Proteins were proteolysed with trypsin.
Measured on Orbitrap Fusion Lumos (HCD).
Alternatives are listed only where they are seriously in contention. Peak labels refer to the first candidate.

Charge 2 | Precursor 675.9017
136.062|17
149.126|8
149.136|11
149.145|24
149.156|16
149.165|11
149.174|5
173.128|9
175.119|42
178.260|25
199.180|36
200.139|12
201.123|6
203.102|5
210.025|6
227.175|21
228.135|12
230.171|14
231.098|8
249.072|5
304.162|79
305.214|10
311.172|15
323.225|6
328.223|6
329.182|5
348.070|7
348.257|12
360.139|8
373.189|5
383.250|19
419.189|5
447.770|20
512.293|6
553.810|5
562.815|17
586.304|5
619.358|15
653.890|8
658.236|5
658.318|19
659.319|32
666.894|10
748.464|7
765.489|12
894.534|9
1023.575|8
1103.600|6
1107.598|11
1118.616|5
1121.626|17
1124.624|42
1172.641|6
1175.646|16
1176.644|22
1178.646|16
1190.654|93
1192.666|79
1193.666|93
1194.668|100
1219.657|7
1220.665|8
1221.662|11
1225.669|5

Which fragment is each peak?
175.119 is y1 +R, 765.489 is y4 +ASK(tmtpro), 383.250 is y4 2+, 894.534 is y5 +E, 447.770 is y5 2+, 1023.575 is y6 +E, 512.293 is y6 2+, 1124.624 is y7 +T, 562.815 is y7 2+, 619.358 is y8 2+ +I, 227.175 is b2 +LI, 328.223 is b3 +T, 586.304 is b5 +EE, 748.464 is y4-NH3, 1107.598 is y7-NH3, 553.810 is y7-H2O 2+, 199.180 is a2, 666.894 is parent-H2O 2+, 360.139 is int TEE, 305.214 is whole tag

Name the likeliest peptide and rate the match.
LITEEASK(tmtpro)R [almost certain, 99%]

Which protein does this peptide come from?
Isocitrate dehydrogenase [NAD] subunit alpha, mitochondrial (Idh3a, Q9D6R2), residues 170 to 178.

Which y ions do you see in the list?
y1, y4, y5, y6, y7 and y8.